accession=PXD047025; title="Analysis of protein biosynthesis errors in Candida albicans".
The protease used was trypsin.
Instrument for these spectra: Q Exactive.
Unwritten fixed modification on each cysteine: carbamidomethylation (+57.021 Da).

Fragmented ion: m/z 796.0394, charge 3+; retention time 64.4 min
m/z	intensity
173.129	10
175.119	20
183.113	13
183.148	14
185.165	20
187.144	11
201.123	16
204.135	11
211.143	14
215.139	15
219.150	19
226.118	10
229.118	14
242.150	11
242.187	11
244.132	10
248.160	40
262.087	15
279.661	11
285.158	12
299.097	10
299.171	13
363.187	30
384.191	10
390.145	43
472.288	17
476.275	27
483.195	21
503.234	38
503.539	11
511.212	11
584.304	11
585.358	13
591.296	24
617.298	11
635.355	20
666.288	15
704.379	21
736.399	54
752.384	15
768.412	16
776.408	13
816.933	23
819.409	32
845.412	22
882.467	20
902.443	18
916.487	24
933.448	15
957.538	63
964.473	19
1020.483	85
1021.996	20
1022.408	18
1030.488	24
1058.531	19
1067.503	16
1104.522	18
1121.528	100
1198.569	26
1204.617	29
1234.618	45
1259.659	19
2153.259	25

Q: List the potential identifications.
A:
  M[Oxidation]NQLYDNSGLLTSNDLDIDTK 99%

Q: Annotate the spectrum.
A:
248.160: y2
262.087: b2
363.187: y3
390.145: b3
476.275: y4
503.234: b4
591.296: y5
666.288: b5
704.379: y6
819.409: y7
933.448: y8
1020.483: y9
1022.408: b9-NH3
1104.522: y10-NH3
1121.528: y10
1234.618: y11

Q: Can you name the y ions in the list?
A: y2, y3, y4, y5, y6, y7, y8, y9, y10 and y11.

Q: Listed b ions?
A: b2, b3, b4 and b5.